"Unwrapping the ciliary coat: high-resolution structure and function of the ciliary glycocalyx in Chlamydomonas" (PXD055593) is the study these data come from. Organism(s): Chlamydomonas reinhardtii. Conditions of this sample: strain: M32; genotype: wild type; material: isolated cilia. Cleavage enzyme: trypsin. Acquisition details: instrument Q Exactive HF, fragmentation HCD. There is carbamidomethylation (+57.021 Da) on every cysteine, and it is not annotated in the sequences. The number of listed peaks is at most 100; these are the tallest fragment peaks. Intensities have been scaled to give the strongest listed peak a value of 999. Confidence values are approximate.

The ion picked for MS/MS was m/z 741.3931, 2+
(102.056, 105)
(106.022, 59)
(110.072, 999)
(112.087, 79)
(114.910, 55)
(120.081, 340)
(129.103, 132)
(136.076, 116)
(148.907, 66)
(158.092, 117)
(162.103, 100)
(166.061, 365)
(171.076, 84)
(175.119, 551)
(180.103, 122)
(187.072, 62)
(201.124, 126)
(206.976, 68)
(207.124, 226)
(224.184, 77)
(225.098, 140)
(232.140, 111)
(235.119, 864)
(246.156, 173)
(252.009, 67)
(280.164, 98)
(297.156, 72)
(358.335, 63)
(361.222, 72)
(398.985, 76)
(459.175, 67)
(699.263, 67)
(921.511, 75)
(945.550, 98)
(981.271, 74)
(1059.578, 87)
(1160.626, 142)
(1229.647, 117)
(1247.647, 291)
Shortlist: {"PHSTGGPSTLSLTAR": "fairly confident"}
Theoretical neutral mass: 1480.7634 Da; Precursor mass error: +5.6 ppm; Source protein: Uncharacterized protein (CHLRE_11g469000v5, A8JC52); Location: 146-160; Observed mass: 1480.772 Da; Peptide ends: one end was not made by the enzyme; Residues whose order the peaks leave open: P1-H2, G5-T13
Assigned peaks: 110.072 (immonium H), 112.087 (immonium R-NH3), 158.092 (y1-NH3), 175.119 (y1), 201.124 (internal LS), 207.124 (a2), 225.098 (internal HS), 235.119 (b2), 246.156 (y2), 1059.578 (y11), 1160.626 (y12), 1229.647 (y13-H2O), 1247.647 (y13)